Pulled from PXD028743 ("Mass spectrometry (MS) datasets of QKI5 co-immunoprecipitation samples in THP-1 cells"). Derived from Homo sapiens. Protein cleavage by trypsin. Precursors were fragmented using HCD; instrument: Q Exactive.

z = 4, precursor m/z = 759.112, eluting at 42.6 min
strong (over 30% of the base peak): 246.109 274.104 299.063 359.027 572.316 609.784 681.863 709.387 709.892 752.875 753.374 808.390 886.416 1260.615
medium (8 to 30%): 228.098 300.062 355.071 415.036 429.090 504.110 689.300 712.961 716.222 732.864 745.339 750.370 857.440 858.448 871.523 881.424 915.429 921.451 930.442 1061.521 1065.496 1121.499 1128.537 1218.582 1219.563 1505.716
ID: [Carbamidomethyl]-SEPVKEESSELEQPFAQDTSSVGPDRK
Certainty: unlikely, 20%
Close rivals: SE[Carbamidomethyl]PVKEESSELEQPFAQDTSSVGPDRK (unlikely, 10%)
Too few site-determining ions to place the modification firmly.
Measured neutral mass: 3032.419 Da
Ion assignments for the first candidate: a2 = 246.109; b2 = 274.104; y5 = 572.316; y14^2 = 752.875; y14^2+i = 753.374; y15-NH3^2 = 808.390; y16^2 = 881.424; y10 = 1061.521; y12 = 1260.615